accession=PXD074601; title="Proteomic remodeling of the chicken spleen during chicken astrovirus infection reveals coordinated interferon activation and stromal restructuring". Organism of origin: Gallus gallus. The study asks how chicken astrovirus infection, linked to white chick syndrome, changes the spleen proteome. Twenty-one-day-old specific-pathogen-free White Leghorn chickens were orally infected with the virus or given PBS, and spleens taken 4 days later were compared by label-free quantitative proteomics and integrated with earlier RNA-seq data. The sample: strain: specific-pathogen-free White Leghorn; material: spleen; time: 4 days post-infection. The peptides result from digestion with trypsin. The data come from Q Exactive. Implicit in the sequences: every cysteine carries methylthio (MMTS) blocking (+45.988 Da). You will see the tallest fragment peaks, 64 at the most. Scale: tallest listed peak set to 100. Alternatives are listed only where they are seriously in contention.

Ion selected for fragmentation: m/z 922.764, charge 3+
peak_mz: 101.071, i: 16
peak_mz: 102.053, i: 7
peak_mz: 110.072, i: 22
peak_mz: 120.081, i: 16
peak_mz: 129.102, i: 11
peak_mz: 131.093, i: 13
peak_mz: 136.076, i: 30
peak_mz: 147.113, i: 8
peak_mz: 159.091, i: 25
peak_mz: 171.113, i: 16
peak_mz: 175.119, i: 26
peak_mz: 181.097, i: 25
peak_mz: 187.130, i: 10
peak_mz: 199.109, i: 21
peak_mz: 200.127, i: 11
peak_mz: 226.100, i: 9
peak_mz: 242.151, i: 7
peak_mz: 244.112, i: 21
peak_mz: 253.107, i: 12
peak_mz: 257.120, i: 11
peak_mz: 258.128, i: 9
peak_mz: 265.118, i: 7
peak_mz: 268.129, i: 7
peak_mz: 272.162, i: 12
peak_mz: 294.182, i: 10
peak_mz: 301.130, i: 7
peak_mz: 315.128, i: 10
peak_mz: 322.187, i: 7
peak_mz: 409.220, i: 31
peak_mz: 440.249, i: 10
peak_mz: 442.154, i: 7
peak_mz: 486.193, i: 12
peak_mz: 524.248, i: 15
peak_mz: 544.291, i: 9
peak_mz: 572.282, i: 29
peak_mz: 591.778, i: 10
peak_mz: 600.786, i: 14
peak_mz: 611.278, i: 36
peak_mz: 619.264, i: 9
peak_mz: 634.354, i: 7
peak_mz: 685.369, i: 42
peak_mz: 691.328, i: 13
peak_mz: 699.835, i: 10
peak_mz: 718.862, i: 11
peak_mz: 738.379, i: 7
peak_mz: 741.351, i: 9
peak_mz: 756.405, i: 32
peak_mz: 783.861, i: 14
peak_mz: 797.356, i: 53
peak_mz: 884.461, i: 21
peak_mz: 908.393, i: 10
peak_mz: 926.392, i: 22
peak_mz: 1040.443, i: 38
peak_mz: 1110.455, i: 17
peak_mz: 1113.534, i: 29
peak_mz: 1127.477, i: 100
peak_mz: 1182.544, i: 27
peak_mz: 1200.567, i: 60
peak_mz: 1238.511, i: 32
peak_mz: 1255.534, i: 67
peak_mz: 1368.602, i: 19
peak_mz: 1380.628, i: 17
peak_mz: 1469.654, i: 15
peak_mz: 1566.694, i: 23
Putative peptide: SALYHIAQNDSPTLQSNEWSDSFR (0.99)
Formula: C120H176N34O42 | Monoisotopic mass: 2765.2681 Da | Cleavages seen: 19 of 23 | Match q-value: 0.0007 | From protein: Serine/threonine-protein kinase TAO3 (TAOK3, Q9I9E0) | Residues: 228-251 | Neutral mass: 2765.270 Da | Cleavage: one end was not made by the enzyme | Order not fixed by the main ion series: S1-L3, Y4-H5, N9-D10
Ion assignments: 1127.48 (y9), 1255.53 (y10), 1200.57 (b11), 797.36 (y6), 685.37 (b6), 1040.44 (y8), 611.28 (y5), 1238.51 (y10-17), 756.41 (b7), 409.22 (y3), 136.08 (imm. Y), 572.28 (b5), 1113.53 (b10), 1182.54 (b11-18), 175.12 (y1), 159.09 (imm. W), 181.10 (int. PT-18), 926.39 (y7), 110.07 (imm. H), 199.11 (int. PT), 884.46 (b8), 1110.46 (y9-17), 101.07 (imm. Q), 171.11 (int. PT-28), 120.08 (imm. F), 524.25 (y4), 1469.65 (y12), 600.79 (b11^2), 783.86 (y13^2), 691.33 (b13-17^2), 272.16 (b3), 699.84 (b13^2), 591.78 (b11-18^2), 908.39 (y7-18), 440.25 (int. PTLQ), 544.29 (a5), 619.26 (y10-18^2), 301.13 (int. YH), 322.19 (y2), 242.15 (int. LQ)